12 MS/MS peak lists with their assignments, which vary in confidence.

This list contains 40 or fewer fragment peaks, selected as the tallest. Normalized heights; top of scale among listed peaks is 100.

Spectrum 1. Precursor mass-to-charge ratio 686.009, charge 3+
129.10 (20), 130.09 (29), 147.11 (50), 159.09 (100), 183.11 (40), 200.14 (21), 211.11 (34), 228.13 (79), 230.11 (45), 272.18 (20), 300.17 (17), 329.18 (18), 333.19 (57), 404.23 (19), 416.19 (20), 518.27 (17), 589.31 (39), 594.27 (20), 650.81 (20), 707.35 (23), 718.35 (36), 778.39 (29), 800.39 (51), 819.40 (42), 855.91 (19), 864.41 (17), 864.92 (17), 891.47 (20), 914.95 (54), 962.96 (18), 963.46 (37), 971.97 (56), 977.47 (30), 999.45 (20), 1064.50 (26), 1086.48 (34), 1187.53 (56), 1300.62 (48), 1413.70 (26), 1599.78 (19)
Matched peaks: nothing assigned
Candidate peptides: none found

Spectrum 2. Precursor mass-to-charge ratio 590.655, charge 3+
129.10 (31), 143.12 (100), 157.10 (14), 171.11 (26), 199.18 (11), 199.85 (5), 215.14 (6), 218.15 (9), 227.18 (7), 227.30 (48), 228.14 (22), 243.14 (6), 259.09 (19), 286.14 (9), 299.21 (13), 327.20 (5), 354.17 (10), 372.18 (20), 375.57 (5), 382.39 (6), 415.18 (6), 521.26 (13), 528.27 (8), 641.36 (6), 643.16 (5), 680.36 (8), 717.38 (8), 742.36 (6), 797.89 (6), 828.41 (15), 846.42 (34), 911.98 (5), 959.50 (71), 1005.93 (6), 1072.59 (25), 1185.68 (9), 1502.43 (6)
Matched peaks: 218.15: y2 +AK, 521.26: y5 +STD, 717.38: y7 +T[-18.0106]I, 846.42: y8 +E, 959.50: y9 +L, 1072.59: y10 +I, 1185.68: y11 +L, 171.11: b2 +GL, 228.14: b3 +G, 327.20: b4 +V, 129.10: y1-H2O, 828.41: y8-H2O, 680.36: b7-H2O, 143.12: a2, 299.21: a4, 157.10: GV internal, 199.18: LI-CO internal, 215.14: EL-CO internal, 227.18: LI internal, 243.14: EL internal, 259.09: EE internal, 286.14: GVE internal, 354.17: EEL-H2O internal, 372.18: EEL internal, 415.18: GVEE internal
Candidate peptides:
- GLGVEELILET[-18.0106]ISTDAK - 80%
- GLGVEELILE[-18.0106]TISTDAK - 5%
Positional isomers that this scan does not fully resolve.

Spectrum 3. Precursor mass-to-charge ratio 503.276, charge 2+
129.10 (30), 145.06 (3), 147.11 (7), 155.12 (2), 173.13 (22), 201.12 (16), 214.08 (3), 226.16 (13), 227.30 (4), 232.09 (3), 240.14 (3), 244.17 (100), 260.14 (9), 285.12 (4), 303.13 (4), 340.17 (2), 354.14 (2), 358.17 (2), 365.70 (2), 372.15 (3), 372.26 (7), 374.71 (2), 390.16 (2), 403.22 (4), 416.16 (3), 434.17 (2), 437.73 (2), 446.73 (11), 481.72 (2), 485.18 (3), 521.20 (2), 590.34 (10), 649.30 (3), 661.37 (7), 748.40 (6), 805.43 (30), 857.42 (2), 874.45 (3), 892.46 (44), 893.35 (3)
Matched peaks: 147.11: y1 +K, 244.17: y2 +P, 372.26: y3 +K, 590.34: y5 +SM, 661.37: y6 +A, 748.40: y7 +S, 374.71: y7(2+), 805.43: y8 +G, 403.22: y8(2+), 892.46: y9 +S, 446.73: y9(2+), 201.12: b2 +IS, 129.10: y1-H2O, 226.16: y2-H2O, 365.70: y7-H2O(2+), 874.45: y9-H2O, 437.73: y9-H2O(2+), 240.14: b3-H2O, 173.13: a2, 145.06: SG internal, 214.08: SGS-H2O internal, 232.09: SGS internal, 260.14: MK internal, 303.13: SGSA internal
Candidate peptides:
- ISGSASMKPK - 99%

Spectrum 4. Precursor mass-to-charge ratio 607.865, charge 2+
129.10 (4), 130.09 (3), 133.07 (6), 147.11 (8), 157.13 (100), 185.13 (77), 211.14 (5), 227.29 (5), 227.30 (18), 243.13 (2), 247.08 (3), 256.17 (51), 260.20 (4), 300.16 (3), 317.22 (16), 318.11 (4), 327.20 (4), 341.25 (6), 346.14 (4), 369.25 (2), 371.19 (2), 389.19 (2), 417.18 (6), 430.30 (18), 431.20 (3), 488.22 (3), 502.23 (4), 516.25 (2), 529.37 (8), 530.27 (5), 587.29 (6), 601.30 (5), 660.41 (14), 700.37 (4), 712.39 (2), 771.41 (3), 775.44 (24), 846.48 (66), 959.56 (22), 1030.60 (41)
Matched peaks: 147.11: y1 +K, 260.20: y2 +L, 317.22: y3 +G, 430.30: y4 +L, 529.37: y5 +V, 660.41: y6 +M, 775.44: y7 +N[+0.9840], 846.48: y8 +A, 959.56: y9 +I, 1030.60: y10 +A, 185.13: b2 +AL, 256.17: b3 +A, 369.25: b4 +I, 129.10: y1-H2O, 130.09: y1-NH3, 157.13: a2, 341.25: a4, 247.08: N[+0.9840]M internal, 300.16: IAN[+0.9840] internal, 318.11: AN[+0.9840]M internal, 346.14: N[+0.9840]MV internal, 371.19: AIAN[+0.9840] internal, 417.18: AN[+0.9840]MV internal, 431.20: IAN[+0.9840]M internal
Candidate peptides:
- ALAIAN[+0.9840]MVLGLK - 99%

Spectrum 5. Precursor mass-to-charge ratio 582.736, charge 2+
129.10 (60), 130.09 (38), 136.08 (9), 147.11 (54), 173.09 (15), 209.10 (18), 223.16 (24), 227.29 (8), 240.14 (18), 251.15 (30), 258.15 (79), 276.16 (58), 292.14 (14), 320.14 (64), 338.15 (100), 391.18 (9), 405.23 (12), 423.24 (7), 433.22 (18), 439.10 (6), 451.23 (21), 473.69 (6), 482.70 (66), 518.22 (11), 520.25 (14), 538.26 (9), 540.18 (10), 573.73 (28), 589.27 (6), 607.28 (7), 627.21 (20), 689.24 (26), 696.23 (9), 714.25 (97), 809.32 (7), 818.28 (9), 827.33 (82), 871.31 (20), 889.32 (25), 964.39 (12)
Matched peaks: 147.11: y1 +K, 276.16: y2 +E, 391.18: y3 +D, 540.18: y4 +C[+45.9877], 627.21: y5 +S, 714.25: y6 +S, 827.33: y7 +L, 964.39: y8 +H, 482.70: y8(2+), 518.22: y9(2+) +A, 338.15: b3 +EAH, 451.23: b4 +L, 538.26: b5 +S, 889.32: b8 +SC[+45.9877]D, 129.10: y1-H2O, 130.09: y1-NH3, 258.15: y2-H2O, 696.23: y6-H2O, 809.32: y7-H2O, 473.69: y8-H2O(2+), 320.14: b3-H2O, 433.22: b4-H2O, 520.25: b5-H2O, 607.28: b6-H2O, 871.31: b8-H2O, 173.09: a2, 423.24: a4, 573.73: prec-H2O(2+), 209.10: AH internal, 223.16: HL-CO internal, 251.15: HL internal, 439.10: SSC[+45.9877]D internal
Candidate peptides:
- EAHLSSC[+45.9877]DEK - 99%

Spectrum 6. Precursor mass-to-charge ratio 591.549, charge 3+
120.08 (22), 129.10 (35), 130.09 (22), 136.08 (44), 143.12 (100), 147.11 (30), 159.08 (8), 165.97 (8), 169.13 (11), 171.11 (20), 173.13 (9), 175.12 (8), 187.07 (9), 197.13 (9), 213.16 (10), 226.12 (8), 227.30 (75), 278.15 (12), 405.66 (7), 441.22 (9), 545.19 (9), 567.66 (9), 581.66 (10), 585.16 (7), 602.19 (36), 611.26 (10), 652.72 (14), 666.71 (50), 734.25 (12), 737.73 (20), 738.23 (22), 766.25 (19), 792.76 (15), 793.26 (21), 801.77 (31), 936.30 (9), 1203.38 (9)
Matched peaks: 147.11: y1 +K, 278.15: y2 +M, 441.22: y3 +Y, 766.25: y12(2+), 801.77: y13(2+) +A, 171.11: b2 +GL, 1203.38: b11, 129.10: y1-H2O, 130.09: y1-NH3, 792.76: y13-H2O(2+), 793.26: y13-NH3(2+), 143.12: a2, 136.08: imm. Y
Candidate peptides:
- GLAGMVENC[+45.9877]EDEYMK, carrying a calcium ion in place of two protons (+37.947 Da) at an undetermined site - 90%

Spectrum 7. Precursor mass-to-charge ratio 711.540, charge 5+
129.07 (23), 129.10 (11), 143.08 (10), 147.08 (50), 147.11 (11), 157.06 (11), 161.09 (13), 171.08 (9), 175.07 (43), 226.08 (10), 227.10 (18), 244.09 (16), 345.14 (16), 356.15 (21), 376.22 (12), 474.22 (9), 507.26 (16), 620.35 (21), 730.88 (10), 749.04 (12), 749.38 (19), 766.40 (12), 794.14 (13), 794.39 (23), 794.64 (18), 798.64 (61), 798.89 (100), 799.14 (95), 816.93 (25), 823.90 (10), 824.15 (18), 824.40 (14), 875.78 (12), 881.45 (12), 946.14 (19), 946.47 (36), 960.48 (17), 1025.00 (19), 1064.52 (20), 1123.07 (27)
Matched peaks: 147.11: y1 +K, 376.22: y4 +ASA, 507.26: y5 +M, 620.35: y6 +L, 749.38: y7 +E, 730.88: y14(2+), 766.40: y15(2+) +A, 816.93: y16(2+) +T, 881.45: y17(2+) +E, 960.48: y19(2+) +GT, 1025.00: y20(2+) +E, 1123.07: y22(2+) +PV, 749.04: y22(3+), 946.14: y27(3+), 1064.52: y30(3+) +PEE, 175.07: b2 +SS, 129.10: y1-H2O, 157.06: b2-H2O, 244.09: b3-H2O, 345.14: b4-H2O, 147.08: a2, 227.10: PE internal, 356.15: PEE internal, 946.47: y27(3+) iso1
Candidate peptides:
- SSSTPEEPDHNKPVEGTETATRPATNAELMASAK - 90%

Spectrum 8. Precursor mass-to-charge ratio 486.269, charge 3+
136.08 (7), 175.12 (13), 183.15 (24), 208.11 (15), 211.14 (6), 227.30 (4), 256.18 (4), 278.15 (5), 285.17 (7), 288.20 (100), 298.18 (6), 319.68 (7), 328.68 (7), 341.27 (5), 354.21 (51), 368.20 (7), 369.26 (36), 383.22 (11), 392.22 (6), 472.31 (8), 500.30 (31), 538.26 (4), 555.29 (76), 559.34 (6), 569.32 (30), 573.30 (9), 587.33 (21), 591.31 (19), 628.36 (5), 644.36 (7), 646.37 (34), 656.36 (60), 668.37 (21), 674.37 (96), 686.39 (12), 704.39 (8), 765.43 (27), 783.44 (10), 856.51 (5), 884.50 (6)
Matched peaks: 175.12: y1 +R, 288.20: y2 +L, 573.30: y5 +ST[-18.0106]D, 686.39: y6 +L, 783.44: y7 +P, 392.22: y7(2+), 256.18: b2 +RV, 369.26: b3 +I, 500.30: b4 +M, 587.33: b5 +S, 674.37: b6 +S, 884.50: b8 +PL, 555.29: y5-H2O, 278.15: y5-H2O(2+), 668.37: y6-H2O, 765.43: y7-H2O, 383.22: y7-H2O(2+), 569.32: b5-H2O, 285.17: b5-H2O(2+), 656.36: b6-H2O, 328.68: b6-H2O(2+), 341.27: a3, 472.31: a4, 559.34: a5, 646.37: a6, 856.51: a8, 183.15: PL-CO internal, 211.14: PL internal, 298.18: SPL internal
Candidate peptides:
- RVIMSSPLST[-18.0106]DLR - 40%
- RVIMSSPLS[-18.0106]TDLR - 25%
- RVIMSSPLSTD[-18.0106]LR - 20%
Positional isomers that this scan does not fully resolve.

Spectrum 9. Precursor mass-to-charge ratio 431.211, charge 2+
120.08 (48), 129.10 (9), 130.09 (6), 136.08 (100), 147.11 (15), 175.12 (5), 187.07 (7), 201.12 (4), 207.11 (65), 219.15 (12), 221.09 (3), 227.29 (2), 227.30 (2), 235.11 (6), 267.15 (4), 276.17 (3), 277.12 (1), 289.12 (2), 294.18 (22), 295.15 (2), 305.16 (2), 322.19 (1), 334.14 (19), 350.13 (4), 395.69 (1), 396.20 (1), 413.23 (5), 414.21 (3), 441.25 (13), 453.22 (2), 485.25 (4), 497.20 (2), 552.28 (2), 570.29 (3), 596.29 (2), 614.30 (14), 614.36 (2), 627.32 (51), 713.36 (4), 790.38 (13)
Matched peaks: 147.11: y1 +K, 294.18: y2 +F, 441.25: y3 +F, 570.29: y4 +E, 627.32: y5 +G, 790.38: y6 +Y, 395.69: y6(2+), 235.11: b2 +AY, 129.10: y1-H2O, 130.09: y1-NH3, 276.17: y2-H2O, 552.28: y4-H2O, 207.11: a2, 187.07: GE internal, 221.09: YG internal, 267.15: FF-CO internal, 277.12: EF internal, 295.15: FF internal, 334.14: GEF internal, 350.13: YGE internal, 497.20: YGEF internal, 120.08: imm. F, 136.08: imm. Y
Candidate peptides:
- AYGEFFK - 99%

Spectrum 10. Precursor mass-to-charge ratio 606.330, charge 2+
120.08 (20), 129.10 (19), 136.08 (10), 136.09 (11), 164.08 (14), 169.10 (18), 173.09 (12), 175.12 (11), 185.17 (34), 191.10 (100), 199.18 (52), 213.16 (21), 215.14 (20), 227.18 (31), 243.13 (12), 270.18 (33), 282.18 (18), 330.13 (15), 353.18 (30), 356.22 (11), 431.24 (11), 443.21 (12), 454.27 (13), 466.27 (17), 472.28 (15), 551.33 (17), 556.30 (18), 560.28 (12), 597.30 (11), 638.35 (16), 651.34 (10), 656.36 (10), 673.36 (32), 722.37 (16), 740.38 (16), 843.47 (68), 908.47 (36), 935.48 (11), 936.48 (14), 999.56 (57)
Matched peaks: 191.10: y2 +TA, 472.28: y5 +PAL, 656.36: y7 +PS, 227.18: b2 +LL, 356.22: b3 +E, 556.30: b5 +EA, 740.38: b7 +PS, 908.47: b9 +PA, 173.09: y2-H2O, 454.27: y5-H2O, 638.35: y7-H2O, 722.37: b7-H2O, 199.18: a2, 282.18: PAL internal, 330.13: EEA internal, 353.18: APSP internal, 443.21: LEEA internal, 466.27: PSPAL internal
Candidate peptides:
- LLEEAPSPALTA - 99%

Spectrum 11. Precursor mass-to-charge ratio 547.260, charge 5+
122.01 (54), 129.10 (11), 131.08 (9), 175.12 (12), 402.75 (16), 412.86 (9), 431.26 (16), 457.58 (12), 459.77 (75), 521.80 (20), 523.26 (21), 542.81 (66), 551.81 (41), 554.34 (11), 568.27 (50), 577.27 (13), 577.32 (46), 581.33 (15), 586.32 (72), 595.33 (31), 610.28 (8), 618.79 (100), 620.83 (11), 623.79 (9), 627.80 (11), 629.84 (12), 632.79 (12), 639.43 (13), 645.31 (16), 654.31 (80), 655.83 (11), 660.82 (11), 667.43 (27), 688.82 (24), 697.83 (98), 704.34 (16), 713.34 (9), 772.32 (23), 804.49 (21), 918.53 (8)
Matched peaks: 175.12: y1 +R, 523.26: y4 +QYG, 568.27: y10(2+), 618.79: y11(2+) +T, 412.86: y11(3+), 654.31: y12(2+) +A, 697.83: y13(2+) +S, 772.32: y14(2+) +C[+45.9877], 554.34: b5, 667.43: b6 +L, 804.49: b7 +H, 402.75: b7(2+), 431.26: b8(2+) +G, 918.53: b9 +G, 459.77: b9(2+), 551.81: b11(2+) +PS, 595.33: b12(2+) +S, 713.34: b14(2+) +C[+45.9877]S, 610.28: y11-NH3(2+), 645.31: y12-H2O(2+), 688.82: y13-H2O(2+), 542.81: b11-H2O(2+), 586.32: b12-H2O(2+), 660.82: b13-H2O(2+), 704.34: b14-H2O(2+), 639.43: a6
Candidate peptides:
- RVLGQLHGGPSSC[+45.9877]SATGT[-18.0106]NRSDQYGR - 30%
- RVLGQLHGGPSSC[+45.9877]SAT[-18.0106]GTNRSDQYGR - 20%
- RVLGQLHGGPSSC[+45.9877]SATGTNRS[-18.0106]DQYGR - 20%
- RVLGQLHGGPSSC[+45.9877]SATGTNRSD[-18.0106]QYGR - 15%
Positional isomers that this scan does not fully resolve.

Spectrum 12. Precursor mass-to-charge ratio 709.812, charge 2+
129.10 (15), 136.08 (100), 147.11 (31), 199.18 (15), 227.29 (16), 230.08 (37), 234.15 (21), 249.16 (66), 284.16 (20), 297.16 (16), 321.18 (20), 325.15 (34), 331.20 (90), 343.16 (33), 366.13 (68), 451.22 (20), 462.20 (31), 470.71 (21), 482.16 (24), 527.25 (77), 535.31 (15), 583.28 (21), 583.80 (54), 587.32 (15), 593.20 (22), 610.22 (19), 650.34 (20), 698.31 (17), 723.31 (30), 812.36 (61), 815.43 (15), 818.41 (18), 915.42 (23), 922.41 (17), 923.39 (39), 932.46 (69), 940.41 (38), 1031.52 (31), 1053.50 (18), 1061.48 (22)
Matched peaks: 147.11: y1 +K, 234.15: y2 +S, 331.20: y3 +P, 583.28: y5 +HD, 698.31: y6 +D, 812.36: y7 +N, 940.41: y8 +Q, 470.71: y8(2+), 1053.50: y9 +L, 527.25: y9(2+), 583.80: y10(2+) +L, 366.13: b3 +TC[+47.9847]L, 129.10: y1-H2O, 922.41: y8-H2O, 923.39: y8-NH3, 462.20: y8-NH3(2+), 230.08: ND internal, 482.16: NDHD internal
Candidate peptides:
- TC[+47.9847]LLQNDHDPSK - 90%

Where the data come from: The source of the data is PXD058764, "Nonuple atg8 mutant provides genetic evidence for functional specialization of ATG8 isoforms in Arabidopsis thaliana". This sample is of Arabidopsis thaliana origin. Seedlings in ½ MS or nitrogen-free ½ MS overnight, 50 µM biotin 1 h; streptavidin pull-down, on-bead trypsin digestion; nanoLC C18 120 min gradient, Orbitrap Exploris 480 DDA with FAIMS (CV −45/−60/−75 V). Experimental condition: strain: Col-0; material: seedlings, 7-day-old; extract: streptavidin pull-down of biotinylated proteins, on-bead trypsin digest. Protease: trypsin. Acquired on Orbitrap Exploris 480 with HCD.